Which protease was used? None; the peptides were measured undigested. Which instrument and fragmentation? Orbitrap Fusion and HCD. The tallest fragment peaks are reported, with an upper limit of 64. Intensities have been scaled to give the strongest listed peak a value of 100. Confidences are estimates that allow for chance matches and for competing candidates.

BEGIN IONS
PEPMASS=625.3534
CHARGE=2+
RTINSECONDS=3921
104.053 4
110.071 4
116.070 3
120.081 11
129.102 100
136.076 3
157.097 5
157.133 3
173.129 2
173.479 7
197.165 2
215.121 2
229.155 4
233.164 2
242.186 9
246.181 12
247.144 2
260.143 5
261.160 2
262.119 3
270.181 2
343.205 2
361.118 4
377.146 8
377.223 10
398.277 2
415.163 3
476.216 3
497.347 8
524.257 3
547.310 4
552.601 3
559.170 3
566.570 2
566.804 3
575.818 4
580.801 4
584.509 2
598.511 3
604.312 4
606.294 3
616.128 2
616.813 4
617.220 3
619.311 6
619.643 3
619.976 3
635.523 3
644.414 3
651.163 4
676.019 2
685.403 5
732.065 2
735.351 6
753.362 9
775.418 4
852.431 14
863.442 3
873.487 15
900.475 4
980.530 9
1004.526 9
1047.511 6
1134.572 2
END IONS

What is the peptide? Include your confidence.
GVIKVFNDMKV [high]

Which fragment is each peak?
104.05 imm. M, 120.08 imm. F, 129.10 a2, 157.10 b2, 229.16 y2-NH3, 242.19 a3, 246.18 y2, 247.14 internal VF, 260.14 internal MK, 262.12 internal FN, 270.18 b3, 361.12 internal NDM, 377.15 internal FND, 377.22 y3, 398.28 b4, 476.22 internal VFND, 497.35 b5, 547.31 y9^2+, 606.29 y5, 644.41 b6, 735.35 y6-H2O, 753.36 y6, 852.43 y7, 873.49 b8, 980.53 y8, 1004.53 b9

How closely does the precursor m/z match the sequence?
The computed m/z is 625.3523; the error is therefore +1.8 ppm.

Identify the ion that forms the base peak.
That peak, m/z 129.102, is a2: the first 2 residues (GV), charge 1+, minus CO.

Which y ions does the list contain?
y2, y3, y5, y6, y7, y8 and y9.